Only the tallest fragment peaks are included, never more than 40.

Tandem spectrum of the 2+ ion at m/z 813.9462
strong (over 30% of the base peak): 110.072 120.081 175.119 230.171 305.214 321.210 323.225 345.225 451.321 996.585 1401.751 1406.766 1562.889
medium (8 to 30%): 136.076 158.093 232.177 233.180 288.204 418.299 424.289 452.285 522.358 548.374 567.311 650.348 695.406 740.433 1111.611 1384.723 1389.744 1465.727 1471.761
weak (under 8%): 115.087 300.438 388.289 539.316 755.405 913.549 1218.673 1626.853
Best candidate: [TMTpro]-FDM[Oxidation]VQLIDVAR (99%)
PTMs: a TMTpro tag on the N-terminus and oxidation on M3
Chemical formula: C66[13C]7H120N16[15N]2O21S
Monoisotopic mass: 1625.8772 Da
Error: +0.4 ppm
Share of listed intensity explained: 32%
From protein: Serine/threonine-protein kinase A-Raf (ARAF, P10398)
Position in protein: 401-411
Organism: Homo sapiens
Measured neutral mass: 1625.878 Da
Order taken from the database: V4-D8, V9-A10
Ion assignments:
* 345.225 = y3
* 175.119 = y1
* 305.214 = tag ion
* 996.585 = y9-CH4SO
* 120.081 = immonium F
* 567.311 = b2
* 424.289 = a1
* 452.285 = b1
* 158.093 = y1-NH3
* 1111.611 = y10-CH4SO
* 650.348 = b3-CH4SO
* 913.549 = y8
* 1218.673 = b8-CH4SO
* 539.316 = a2

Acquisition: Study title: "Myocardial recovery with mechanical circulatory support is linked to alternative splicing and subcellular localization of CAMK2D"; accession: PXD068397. The sample derives from Homo sapiens. Proteolysis was carried out with trypsin. Instrument for these spectra: Q Exactive HF-X. Multiply charged fragments may be listed at their singly charged m/z, since the data were charge-deconvoluted.